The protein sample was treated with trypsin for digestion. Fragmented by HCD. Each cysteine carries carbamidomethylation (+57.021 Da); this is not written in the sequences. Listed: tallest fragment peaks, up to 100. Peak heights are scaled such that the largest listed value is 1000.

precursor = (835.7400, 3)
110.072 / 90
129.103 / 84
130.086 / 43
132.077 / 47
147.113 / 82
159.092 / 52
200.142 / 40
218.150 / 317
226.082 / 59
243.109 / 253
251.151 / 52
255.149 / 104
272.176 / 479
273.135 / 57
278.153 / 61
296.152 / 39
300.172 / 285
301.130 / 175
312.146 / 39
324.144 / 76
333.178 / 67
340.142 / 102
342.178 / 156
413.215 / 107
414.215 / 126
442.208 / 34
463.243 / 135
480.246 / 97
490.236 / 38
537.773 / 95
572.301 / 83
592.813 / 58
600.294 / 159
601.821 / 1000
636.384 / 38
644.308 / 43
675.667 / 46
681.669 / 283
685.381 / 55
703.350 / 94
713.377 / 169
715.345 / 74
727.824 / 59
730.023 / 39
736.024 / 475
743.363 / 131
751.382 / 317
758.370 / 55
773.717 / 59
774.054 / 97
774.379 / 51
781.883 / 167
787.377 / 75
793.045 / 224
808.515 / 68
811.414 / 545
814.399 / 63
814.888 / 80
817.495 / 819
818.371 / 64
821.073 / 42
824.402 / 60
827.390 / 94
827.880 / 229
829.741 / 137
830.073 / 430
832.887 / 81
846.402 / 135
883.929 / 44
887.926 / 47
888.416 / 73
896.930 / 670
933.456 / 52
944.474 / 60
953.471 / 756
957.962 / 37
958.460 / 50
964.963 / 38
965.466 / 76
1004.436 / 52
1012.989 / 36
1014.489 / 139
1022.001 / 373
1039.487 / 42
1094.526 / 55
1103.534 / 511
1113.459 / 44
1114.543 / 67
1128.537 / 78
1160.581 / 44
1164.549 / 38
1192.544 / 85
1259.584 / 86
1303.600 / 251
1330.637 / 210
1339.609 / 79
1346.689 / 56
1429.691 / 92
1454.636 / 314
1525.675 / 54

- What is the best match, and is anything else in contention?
  WIYHLTEGSTDLRTEGRPDMK
Estimated confidence: good

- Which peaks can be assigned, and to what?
  imm(H) (110.072); y1-H2O (129.103); y1-NH3 (130.086); y1 (147.113); imm(W) (159.092); int HL (251.151); a2 (272.176); int YH-CO (273.135); y2 (278.153); b2 (300.172); int YH (301.130); int IYH (414.215); y4 (490.236); a4 (572.301); y10-H2O^2 (592.813); b4 (600.294); y10^2 (601.821); y18^3 (681.669); a5 (685.381); b5 (713.377); y19^3 (736.024); y20^3 (773.717); y20^3 13C (774.054); y14^2 (781.883); prec-H2O^3 (829.741); prec-NH3^3 (830.073); y15^2 (846.402); y16-H2O^2 (887.926); y16-NH3^2 (888.416); y16^2 (896.930); y8 (933.456); y17-H2O^2 (944.474); y17^2 (953.471); y18-H2O^2 (1012.989); y18^2 (1022.001); y19-H2O^2 (1094.526); y19^2 (1103.534); b19^2 (1114.543); b11 (1303.600)